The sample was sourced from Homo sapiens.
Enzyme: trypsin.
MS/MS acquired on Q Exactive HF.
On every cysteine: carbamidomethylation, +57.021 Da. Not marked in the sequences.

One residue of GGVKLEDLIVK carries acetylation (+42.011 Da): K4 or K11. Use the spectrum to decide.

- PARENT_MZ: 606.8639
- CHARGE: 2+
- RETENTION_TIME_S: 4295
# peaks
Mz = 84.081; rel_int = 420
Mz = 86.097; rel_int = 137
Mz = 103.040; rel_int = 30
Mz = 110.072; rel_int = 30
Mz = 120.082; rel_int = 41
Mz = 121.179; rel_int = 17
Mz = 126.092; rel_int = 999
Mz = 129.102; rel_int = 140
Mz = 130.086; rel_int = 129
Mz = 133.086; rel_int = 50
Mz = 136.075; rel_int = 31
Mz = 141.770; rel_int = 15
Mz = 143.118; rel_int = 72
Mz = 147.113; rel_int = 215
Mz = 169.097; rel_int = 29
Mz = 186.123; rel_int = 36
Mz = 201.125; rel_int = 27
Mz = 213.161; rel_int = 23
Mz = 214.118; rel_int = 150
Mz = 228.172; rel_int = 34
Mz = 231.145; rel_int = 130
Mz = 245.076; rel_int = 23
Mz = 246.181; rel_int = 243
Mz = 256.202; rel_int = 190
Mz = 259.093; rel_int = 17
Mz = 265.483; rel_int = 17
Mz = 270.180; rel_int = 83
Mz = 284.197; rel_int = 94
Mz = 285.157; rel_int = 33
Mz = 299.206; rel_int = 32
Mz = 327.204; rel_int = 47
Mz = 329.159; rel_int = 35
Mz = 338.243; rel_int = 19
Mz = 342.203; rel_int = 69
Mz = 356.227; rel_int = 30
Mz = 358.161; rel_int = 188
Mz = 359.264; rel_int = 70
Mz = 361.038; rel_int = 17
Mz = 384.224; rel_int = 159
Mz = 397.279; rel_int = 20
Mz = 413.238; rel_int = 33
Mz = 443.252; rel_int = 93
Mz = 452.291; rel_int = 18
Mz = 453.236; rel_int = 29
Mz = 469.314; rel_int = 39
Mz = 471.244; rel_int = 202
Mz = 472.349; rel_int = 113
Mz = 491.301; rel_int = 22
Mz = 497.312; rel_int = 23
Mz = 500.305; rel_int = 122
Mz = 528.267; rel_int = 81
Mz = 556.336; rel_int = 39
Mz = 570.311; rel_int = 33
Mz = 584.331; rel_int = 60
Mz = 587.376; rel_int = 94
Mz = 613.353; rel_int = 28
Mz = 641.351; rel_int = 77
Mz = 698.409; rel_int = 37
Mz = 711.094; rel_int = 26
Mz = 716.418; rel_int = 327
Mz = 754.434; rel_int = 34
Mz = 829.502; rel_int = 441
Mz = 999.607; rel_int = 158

GGVK(ac)LEDLIVK, with K4 as the site. The evidence from y2 at 246.181, y6 at 716.418 and y7 at 829.502 fits K4 and not K11.

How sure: very high
Peak labels: immonium K-17 (84.081) | immonium L/I (86.097) | immonium K(ac)-17 (126.092) | y1-18 (129.102) | y1-17 (130.086) | immonium K(ac) (143.118) | y1 (147.113) | a3 (186.123) | b3 (214.118) | y2-18 (228.172) | y2 (246.181) | int GVK(ac) (327.204) | int DLI (342.203) | a4 (356.227) | int LED (358.161) | y3 (359.264) | b4 (384.224) | int K(ac)LE (413.238) | a5 (469.314) | int LEDL (471.244) | y4 (472.349) | y8-18^2+ (491.301) | b5 (497.312) | y8^2+ (500.305) | int K(ac)LED (528.267) | y5 (587.376) | y6-18 (698.409) | y6 (716.418) | y7 (829.502) | y8 (999.607)